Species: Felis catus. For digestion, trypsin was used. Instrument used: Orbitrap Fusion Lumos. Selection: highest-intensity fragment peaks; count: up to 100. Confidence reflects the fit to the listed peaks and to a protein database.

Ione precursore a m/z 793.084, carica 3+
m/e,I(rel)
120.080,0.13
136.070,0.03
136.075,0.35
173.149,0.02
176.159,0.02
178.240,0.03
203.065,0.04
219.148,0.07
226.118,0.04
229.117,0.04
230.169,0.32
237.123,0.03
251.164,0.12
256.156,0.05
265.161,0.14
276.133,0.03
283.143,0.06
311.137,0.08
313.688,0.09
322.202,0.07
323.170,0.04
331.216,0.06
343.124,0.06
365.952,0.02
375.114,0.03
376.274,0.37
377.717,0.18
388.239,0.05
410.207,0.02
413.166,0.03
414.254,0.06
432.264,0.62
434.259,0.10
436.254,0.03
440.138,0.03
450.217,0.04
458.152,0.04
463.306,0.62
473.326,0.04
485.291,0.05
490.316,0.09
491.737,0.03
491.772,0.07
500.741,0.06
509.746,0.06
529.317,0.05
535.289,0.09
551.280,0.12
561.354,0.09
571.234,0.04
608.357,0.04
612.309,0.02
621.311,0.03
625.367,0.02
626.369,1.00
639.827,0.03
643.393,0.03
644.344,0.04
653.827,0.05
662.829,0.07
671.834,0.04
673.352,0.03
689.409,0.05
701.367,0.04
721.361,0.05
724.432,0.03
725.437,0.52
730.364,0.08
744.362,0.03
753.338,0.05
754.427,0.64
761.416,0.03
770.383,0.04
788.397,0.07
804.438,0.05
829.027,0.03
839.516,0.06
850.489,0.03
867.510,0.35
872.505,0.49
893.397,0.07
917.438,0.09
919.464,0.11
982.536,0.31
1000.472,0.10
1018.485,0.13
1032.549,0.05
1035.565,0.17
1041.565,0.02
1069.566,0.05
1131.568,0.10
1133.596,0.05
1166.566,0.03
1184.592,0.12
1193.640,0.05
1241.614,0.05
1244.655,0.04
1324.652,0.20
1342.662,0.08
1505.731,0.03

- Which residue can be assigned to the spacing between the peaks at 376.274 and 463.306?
  A residue mass of 87.032, that of serine (S), matches the observed gap of 87.032.

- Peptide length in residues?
  17 amino acid residues.

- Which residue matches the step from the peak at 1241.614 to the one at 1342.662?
  The gap amounts to 101.048; the matching residue is threonine (T) at residue mass 101.048.

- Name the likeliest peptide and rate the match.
  (tmt)-TTPPQLDSDGTYFVYSK(tmt) (prob. 99%)

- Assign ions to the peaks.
  626.369 b4; 754.427 b5; 432.264 b2; 463.306 y2; 725.437 y4; 872.505 y5; 376.274 y1; 867.510 b6; 136.075 imm(Y); 230.169 cleaved tag; 982.536 b7; 1324.652 b11-H2O; 1035.565 y6; 120.080 imm(F); 1184.592 b9; 551.280 int. PPQLD; 313.688 y3(2+); 311.137 int. YF; 1342.662 b11; 414.254 b2-H2O; 283.143 int. YF-CO; 331.216 b1; 839.516 a6; 1193.640 y8; 1069.566 b8; 1241.614 b10; 529.317 b3; 229.117 int. LD; 323.170 int. PPQ; 203.065 int. DS; 226.118 int. PQ; 608.357 b4-H2O; 1505.731 b12; 375.114 int. DSDG; 436.254 int. PPQL; 850.489 b6-NH3; 410.207 int. YFV

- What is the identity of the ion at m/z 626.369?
  The signal at m/z 626.369 is annotated b4: the first 4 residues (TTPP), charge 1+.

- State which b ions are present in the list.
  b1, b2, b3, b4, b5, b6, b7, b8, b9, b10, b11 and b12.

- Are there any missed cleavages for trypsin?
  There are none.

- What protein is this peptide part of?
  IgG constant region (A0A291NHF4), residues 311 to 327 (not unique: other genes encoding it, 12).